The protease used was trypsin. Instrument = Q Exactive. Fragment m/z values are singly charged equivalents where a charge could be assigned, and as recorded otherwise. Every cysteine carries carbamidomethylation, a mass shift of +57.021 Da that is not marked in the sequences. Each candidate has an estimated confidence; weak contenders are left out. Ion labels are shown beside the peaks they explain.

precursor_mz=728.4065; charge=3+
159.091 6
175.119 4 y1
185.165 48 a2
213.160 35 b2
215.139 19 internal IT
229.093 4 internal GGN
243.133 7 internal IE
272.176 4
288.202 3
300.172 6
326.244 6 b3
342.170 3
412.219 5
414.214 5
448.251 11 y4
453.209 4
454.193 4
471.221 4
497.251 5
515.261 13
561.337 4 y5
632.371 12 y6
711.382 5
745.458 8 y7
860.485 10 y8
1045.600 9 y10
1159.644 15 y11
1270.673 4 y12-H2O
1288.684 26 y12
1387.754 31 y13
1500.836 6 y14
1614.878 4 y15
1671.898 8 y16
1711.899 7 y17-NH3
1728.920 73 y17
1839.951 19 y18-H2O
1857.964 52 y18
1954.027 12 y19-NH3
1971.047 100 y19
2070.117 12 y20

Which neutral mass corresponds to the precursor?
That works out to 2182.198 Da: (m/z − 1.00728) × 3.

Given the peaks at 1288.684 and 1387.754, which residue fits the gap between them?
Subtraction gives 99.070, which matches the residue mass of valine (V) (99.068).

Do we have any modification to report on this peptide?
No, none to report.

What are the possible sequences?
IVIEGGNIVENGKDIAITTAR [0.99]

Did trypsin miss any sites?
missed=1; after K13.

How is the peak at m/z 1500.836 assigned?
m/z 1500.836 is y14: the last 14 residues (IVENGKDIAITTAR), charge 1+.

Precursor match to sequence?
Calculated m/z: 728.4059; error: +0.9 ppm.

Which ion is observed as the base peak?
Assignment for m/z 1971.047: y19, i.e. the last 19 residues (IEGGNIVENGKDIAITTAR), charge 1+.